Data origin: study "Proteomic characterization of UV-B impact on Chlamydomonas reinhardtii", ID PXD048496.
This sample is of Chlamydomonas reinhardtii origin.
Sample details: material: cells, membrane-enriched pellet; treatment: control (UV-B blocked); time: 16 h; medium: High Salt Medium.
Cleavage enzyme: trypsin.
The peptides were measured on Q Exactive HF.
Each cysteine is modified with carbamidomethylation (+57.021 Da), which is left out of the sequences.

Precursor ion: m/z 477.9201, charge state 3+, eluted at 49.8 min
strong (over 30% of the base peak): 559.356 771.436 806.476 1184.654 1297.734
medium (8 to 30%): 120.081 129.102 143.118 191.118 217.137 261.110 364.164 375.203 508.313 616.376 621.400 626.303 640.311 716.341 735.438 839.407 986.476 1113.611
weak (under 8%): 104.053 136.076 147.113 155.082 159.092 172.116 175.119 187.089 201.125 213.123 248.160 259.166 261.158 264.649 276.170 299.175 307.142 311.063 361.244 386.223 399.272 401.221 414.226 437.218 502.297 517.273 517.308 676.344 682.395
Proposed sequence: AVFKFAQYLGCK (99%)
Modified residues: only the fixed ones
Formula: C68H102N16O16S
Calculated mass: 1430.7380 Da
Precursor error: +0.3 ppm
Cleavages seen: 6 of 11
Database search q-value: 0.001
Observed mass: 1430.738 Da
Residues the ladder does not order: A1-K4, A6-Q7, Y8-L9
Peak identities:
Imm-F 120.081
y1-H2O 129.102
Imm-Y 136.076
a2 143.118
y1 147.113
y2 307.142
y3 364.164
y5 640.311
y7 839.407
y8 986.476
Probably mixed in: FANLFLTK (2+), giving y2 248.160, y3 361.244, y4 508.313, y5 621.400, y6 735.438, y7 806.476